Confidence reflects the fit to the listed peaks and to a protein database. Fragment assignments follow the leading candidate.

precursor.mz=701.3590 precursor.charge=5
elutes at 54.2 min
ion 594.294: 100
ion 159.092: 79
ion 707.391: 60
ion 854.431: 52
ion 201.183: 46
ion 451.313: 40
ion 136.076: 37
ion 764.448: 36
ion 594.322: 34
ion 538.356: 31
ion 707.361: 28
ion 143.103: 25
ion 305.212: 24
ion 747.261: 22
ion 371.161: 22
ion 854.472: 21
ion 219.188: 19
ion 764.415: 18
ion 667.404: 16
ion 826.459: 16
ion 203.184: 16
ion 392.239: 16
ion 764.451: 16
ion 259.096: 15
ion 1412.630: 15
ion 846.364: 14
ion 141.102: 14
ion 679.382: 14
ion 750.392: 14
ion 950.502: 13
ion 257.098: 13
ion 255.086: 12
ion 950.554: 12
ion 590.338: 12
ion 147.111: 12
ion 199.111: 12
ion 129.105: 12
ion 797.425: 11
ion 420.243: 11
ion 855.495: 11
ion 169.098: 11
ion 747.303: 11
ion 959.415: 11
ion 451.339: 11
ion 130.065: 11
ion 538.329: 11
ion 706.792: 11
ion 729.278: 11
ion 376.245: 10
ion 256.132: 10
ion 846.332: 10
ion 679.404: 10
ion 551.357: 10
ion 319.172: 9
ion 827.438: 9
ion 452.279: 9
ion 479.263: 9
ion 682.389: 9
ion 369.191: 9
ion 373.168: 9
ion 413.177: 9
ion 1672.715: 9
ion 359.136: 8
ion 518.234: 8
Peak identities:
- y1 +K(itraq8), 451.313
- y2 +S, 538.356
- y3 +E, 667.404
- y4 +P, 764.448
- b1 +(itraq8)-S, 392.239
- b3 +SD, 594.294
- b4 +L, 707.391
- b5 +F, 854.472
- a5, 826.459
- internal PAS, 256.132
- internal PASD, 371.161
- imm(W), 159.092
- whole tag, 305.212
Suggested sequence: (itraq8)-SSDLFPASDSSSDVIVGVLDTGVWPESK(itraq8), fairly confident
Mods: an iTRAQ 8-plex tag on the N-terminus and an iTRAQ 8-plex tag on K28; Formula: C141[13C]14H244N36[15N]2O53; Calculated monoisotopic mass: 3501.7976 Da; Precursor error: -11.1 ppm; Cleavages seen: 8 of 27; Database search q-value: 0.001; Precursor neutral mass: 3501.759 Da; Residues whose order the peaks leave open: S2-D3, P6-W24

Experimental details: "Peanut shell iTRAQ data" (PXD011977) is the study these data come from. Species of origin: Arachis hypogaea. The sample: run type: fraction series; material: shell; extract: high-pH reversed-phase peptide fraction; itraq channels: mixed treatment conditions. Enzyme used for proteolysis: trypsin. Measured on TripleTOF 5600.